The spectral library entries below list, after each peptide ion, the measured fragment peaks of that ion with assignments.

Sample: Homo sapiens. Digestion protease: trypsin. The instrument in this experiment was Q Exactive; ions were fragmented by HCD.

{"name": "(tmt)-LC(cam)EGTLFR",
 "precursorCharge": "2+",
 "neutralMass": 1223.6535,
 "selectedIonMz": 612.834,
 "ms2": [[120.081, 405, "immonium F"], [136.076, 125], [158.092, 140, "y1-17"], [173.128, 128], [173.150, 55], [175.119, 551, "y1"], [176.160, 57], [186.153, 85], [188.159, 88], [189.087, 85], [190.097, 90], [201.123, 66], [217.082, 80], [230.170, 999, "intact tag"], [233.164, 75], [248.181, 639], [285.009, 74], [305.161, 110, "y2-17"], [315.259, 94, "a1"], [322.187, 103, "y2"], [331.218, 63], [343.254, 112, "b1"], [344.212, 83], [355.070, 67], [357.067, 61], [365.239, 63], [365.752, 130], [376.275, 292], [379.749, 487], [435.271, 59, "y3"], [444.302, 67], [447.312, 86], [463.812, 157], [475.344, 115], [477.809, 142], [503.285, 60, "b2"], [528.333, 128], [543.371, 57], [564.860, 54], [565.361, 61], [572.330, 238], [578.859, 77], [593.337, 127, "y5"], [603.376, 54], [604.332, 67], [607.327, 75], [607.369, 164], [632.330, 66, "b3"], [657.453, 58], [665.358, 97], [689.344, 84, "b4"], [728.867, 67], [746.370, 84], [762.401, 91, "a5"], [764.385, 59], [772.388, 61, "b5-18"], [790.396, 230, "b5"], [882.421, 87, "y7"], [903.484, 112, "b6"], [995.492, 92], [1050.520, 60], [1066.532, 76], [1067.536, 315], [1070.536, 87]]}
Probability correct: 99%

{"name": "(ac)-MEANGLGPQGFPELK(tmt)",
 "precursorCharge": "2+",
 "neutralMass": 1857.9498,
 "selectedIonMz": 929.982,
 "ms2": [[120.081, 90, "immonium F"], [136.076, 60], [138.055, 36], [146.063, 49, "a1"], [155.082, 55, "GP internal"], [172.072, 35, "NG internal"], [174.058, 149, "b1"], [175.119, 67], [186.087, 41, "AN internal"], [188.160, 39], [201.123, 30], [226.118, 83, "PQ internal"], [227.103, 48, "PE internal"], [229.118, 39], [230.170, 432, "intact tag"], [240.134, 31], [243.109, 66, "ANG internal"], [248.181, 116], [255.145, 38], [272.172, 30], [273.212, 33], [283.140, 120, "GPQ internal"], [297.119, 51, "EAN-18 internal"], [301.207, 34], [303.101, 242, "b2"], [311.171, 71], [315.130, 32, "EAN internal"], [340.163, 35, "GPQG internal"], [343.254, 29], [349.244, 33], [354.141, 56], [358.229, 38], [372.151, 44, "EANG internal"], [374.137, 114, "b3"], [376.276, 394, "y1"], [377.239, 36], [385.187, 32], [402.213, 50], [422.204, 65], [440.214, 73], [442.208, 32], [448.276, 37], [457.297, 39], [459.234, 32], [473.329, 30], [489.360, 257, "y2"], [527.192, 36, "b5-18"], [535.309, 39], [545.203, 467, "b5"], [562.320, 42], [618.405, 51, "y3"], [655.386, 34], [683.378, 48], [714.453, 41], [715.456, 999, "y4"], [743.425, 173], [856.512, 56], [862.525, 98, "y5"], [919.546, 197, "y6"], [985.555, 98], [1030.580, 43, "y7-17"], [1144.655, 102, "y8"], [1201.680, 162, "y9"], [1297.662, 34]]}
Probability correct: 99%

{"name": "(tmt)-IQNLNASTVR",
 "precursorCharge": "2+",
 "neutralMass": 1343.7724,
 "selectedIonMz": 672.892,
 "ms2": [[136.076, 32], [158.092, 123, "y1-17"], [173.128, 53], [175.119, 386, "y1"], [186.087, 24, "NA internal"], [186.153, 36], [188.160, 44], [197.128, 20], [225.812, 19], [229.690, 23], [230.170, 999, "intact tag"], [234.146, 20], [248.181, 147], [254.459, 19], [257.160, 22, "y2-17"], [266.441, 20], [274.187, 40, "y2"], [277.046, 20], [312.818, 26], [315.260, 233, "a1"], [343.254, 207, "b1"], [349.724, 37], [356.193, 28, "QNL internal"], [357.228, 24, "y3-18"], [358.227, 35], [376.275, 130], [406.745, 55], [418.520, 23], [442.264, 46], [456.221, 27], [471.312, 234, "b2"], [533.305, 36, "y5"], [567.820, 25], [585.357, 258, "b3"], [628.061, 27], [630.325, 36, "y6-17"], [647.345, 49, "y6"], [663.886, 44, "parent-18(2+)"], [664.386, 122, "parent-17(2+)"], [670.444, 42, "a4"], [681.304, 30], [698.438, 172, "b4"], [742.692, 29], [760.432, 96, "y7"], [774.632, 28], [791.755, 31], [812.481, 167, "b5"], [826.373, 32], [857.447, 52, "y8-17"], [874.474, 97, "y8"], [883.518, 89, "b6"], [952.543, 34, "b7-18"], [970.554, 54, "b7"], [985.506, 37, "y9-17"], [1002.531, 307, "y9"], [1043.858, 30], [1071.597, 32, "b8"], [1115.613, 56], [1142.624, 33], [1170.637, 34], [1172.792, 31], [1186.656, 287], [1187.653, 472], [1190.665, 328]]}
Probability correct: 99%